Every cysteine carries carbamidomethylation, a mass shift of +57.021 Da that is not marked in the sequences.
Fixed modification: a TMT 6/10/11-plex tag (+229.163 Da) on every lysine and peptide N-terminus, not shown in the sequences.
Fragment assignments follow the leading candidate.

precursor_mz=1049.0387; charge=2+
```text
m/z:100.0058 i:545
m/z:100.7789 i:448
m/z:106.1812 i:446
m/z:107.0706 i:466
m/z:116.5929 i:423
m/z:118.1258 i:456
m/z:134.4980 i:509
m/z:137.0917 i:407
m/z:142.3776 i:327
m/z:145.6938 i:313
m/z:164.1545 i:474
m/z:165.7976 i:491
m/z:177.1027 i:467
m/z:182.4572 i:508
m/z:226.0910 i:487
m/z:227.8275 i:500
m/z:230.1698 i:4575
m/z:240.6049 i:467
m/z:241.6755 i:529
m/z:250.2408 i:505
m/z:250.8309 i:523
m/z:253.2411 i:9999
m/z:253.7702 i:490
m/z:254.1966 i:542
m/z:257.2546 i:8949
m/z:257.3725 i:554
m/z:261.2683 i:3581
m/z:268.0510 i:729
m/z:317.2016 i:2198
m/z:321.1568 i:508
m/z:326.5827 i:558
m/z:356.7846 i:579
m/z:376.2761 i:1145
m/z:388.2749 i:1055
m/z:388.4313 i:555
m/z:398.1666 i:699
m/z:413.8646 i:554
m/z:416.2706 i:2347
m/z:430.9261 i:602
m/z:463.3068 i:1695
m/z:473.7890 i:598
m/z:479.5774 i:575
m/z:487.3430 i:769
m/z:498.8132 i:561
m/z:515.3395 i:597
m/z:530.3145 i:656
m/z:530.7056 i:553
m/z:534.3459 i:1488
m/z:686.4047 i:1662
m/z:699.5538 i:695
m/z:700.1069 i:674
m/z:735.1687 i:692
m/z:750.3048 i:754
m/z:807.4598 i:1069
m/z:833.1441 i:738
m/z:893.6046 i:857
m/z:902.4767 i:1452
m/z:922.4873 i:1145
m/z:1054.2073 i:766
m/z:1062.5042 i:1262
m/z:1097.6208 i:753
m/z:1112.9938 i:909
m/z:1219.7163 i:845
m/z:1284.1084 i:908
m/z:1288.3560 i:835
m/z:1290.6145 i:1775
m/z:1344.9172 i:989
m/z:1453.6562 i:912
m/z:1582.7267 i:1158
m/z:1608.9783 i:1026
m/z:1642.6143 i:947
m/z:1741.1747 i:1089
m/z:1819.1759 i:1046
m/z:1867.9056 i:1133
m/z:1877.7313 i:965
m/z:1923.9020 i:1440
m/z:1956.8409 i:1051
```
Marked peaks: 376.28 = y1 +K; 463.31 = y2 +S; 534.35 = y3 +A; 807.46 = y5 +CI; 922.49 = y6 +D; 1582.73 = y12; 317.20 = b1 +S; 416.27 = b2 +V; 515.34 = b3 +V; 686.40 = b5 +GN; 902.48 = b7 +TD; 1062.50 = b8 +C; 1290.61 = b10 +ID; 388.27 = a2; 487.34 = a3; 230.17 = intact tag
Leading candidate: SVVGNTDCIDCIASK - near certain
Formula: C81[13C]8H151N21[15N]2O30S2; Calculated mass: 2096.0648 Da; Matched intensity: 29%; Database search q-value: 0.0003; Source protein: Tyrosine-protein kinase ephrin type A/B receptor-like domain-containing protein (MGAL_10B024072, A0A8B6FCM7); Neutral mass: 2096.063 Da

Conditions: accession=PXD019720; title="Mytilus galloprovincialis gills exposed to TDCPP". Organism of origin: Mytilus galloprovincialis. The sample: run type: fraction series; material: gills; mixed conditions: control, solvent control (acetone) and TDCPP 10 µg/L at 7 and 28 days; extract: high pH reversed-phase peptide fraction; fraction: fraction 4. Enzyme used for proteolysis: trypsin. The mass spectrometer was LTQ Orbitrap Elite.